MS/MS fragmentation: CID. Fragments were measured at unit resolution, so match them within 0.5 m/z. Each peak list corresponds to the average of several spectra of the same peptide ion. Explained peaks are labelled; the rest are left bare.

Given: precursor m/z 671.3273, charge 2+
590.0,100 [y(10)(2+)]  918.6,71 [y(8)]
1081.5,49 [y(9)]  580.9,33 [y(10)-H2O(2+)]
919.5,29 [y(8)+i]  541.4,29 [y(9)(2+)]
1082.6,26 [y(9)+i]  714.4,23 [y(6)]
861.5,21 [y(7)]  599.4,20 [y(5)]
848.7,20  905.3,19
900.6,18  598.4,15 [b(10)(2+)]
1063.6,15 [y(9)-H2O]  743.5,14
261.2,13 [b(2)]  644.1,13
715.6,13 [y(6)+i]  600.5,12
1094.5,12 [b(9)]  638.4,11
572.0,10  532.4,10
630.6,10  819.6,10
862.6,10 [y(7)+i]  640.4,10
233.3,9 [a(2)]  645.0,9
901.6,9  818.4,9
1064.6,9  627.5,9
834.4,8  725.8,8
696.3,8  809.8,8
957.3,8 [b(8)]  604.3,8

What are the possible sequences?
YPYGFDLTHTK, 0.99

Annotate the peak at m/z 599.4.
m/z 599.4 is assigned as y(5), that is, the last 5 residues (LTHTK), charge 1+.

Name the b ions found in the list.
b2, b8, b9 and b10.